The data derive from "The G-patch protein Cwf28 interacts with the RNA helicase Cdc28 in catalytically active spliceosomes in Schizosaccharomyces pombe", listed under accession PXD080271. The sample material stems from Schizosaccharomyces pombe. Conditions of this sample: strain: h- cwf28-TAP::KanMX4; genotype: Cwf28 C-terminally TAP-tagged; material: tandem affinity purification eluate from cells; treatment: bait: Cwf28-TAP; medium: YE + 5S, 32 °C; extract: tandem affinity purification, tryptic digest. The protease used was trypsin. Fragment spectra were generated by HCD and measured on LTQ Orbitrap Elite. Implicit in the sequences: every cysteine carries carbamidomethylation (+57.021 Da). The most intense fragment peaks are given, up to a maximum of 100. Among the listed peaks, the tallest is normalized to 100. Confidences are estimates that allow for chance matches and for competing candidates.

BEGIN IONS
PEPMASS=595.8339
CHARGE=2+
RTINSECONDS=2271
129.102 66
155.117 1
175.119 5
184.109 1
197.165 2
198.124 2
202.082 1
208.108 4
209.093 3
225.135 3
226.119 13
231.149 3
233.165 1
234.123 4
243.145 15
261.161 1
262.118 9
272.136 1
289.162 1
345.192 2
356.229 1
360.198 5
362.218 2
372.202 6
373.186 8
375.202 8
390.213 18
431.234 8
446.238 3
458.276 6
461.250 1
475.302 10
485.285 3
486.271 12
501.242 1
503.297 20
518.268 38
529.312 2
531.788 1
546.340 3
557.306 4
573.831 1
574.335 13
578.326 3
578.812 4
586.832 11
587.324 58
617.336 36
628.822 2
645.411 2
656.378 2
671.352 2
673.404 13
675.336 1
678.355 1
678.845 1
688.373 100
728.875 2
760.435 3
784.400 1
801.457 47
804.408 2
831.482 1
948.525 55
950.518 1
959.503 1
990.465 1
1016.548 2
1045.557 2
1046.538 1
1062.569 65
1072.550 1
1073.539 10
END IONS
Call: unknown
Precursor neutral mass: 1189.653 Da